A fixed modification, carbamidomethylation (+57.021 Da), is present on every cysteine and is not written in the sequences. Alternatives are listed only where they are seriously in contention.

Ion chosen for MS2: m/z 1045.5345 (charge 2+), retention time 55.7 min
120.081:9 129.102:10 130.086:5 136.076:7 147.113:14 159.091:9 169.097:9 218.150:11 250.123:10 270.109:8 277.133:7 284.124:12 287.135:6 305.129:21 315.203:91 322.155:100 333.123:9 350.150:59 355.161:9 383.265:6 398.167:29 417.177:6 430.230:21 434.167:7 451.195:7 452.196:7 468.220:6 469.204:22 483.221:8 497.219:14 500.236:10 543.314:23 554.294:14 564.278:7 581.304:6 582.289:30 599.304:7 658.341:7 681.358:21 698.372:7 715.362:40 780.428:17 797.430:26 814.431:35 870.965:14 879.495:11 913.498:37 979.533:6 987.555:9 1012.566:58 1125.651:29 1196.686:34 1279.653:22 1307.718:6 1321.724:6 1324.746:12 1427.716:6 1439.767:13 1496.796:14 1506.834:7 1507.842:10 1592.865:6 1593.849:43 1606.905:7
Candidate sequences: {"WYFPGN[+0.9840]QAIVVVGDIDPAK": 0.98}
Chemical formula: C99H144N22O28 | Mass error: +1.1 ppm | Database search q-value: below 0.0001 | Precursor neutral mass: 2089.054 Da | Stretches of unproven order: W1-Y2
Peaks accounted for:
120.081 9 immonium F
129.102 10 y1-H2O
130.086 5 y1-NH3
136.076 7 immonium Y
147.113 14 y1
159.091 9 immonium W
169.097 9 internal-PA
218.150 11 y2
250.123 10 unassigned
270.109 8 internal-PGN[+0.9840]
277.133 7 unassigned
284.124 12 internal-DPA
287.135 6 unassigned
305.129 21 unassigned
315.203 91 y3
322.155 100 a2
333.123 9 unassigned
350.150 59 b2
355.161 9 unassigned
383.265 6 internal-AIVV
398.167 29 internal-PGN[+0.9840]Q
417.177 6 internal-FPGN[+0.9840]
430.230 21 y4
434.167 7 unassigned
451.195 7 unassigned
452.196 7 unassigned
468.220 6 unassigned
469.204 22 internal-PGN[+0.9840]QA
483.221 8 unassigned
497.219 14 b3
500.236 10 unassigned
543.314 23 y5
554.294 14 unassigned
564.278 7 unassigned
581.304 6 unassigned
582.289 30 internal-PGN[+0.9840]QAI
599.304 7 unassigned
658.341 7 y6
681.358 21 unassigned
698.372 7 unassigned
715.362 40 y7
780.428 17 unassigned
797.430 26 y16²⁺
814.431 35 y8
870.965 14 y17²⁺
879.495 11 unassigned
913.498 37 y9
979.533 6 unassigned
987.555 9 unassigned
1012.566 58 y10
1125.651 29 y11
1196.686 34 y12
1279.653 22 unassigned
1307.718 6 y13-NH3
1321.724 6 unassigned
1324.746 12 y13
1427.716 6 unassigned
1439.767 13 y14
1496.796 14 y15
1506.834 7 unassigned
1507.842 10 unassigned
1592.865 6 unassigned
1593.849 43 y16
1606.905 7 unassigned

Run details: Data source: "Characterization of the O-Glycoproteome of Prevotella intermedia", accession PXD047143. Sample species: Prevotella intermedia ATCC 25611 = DSM 20706. The proteins were cleaved with trypsin. Instrument of acquisition: Orbitrap Fusion Lumos.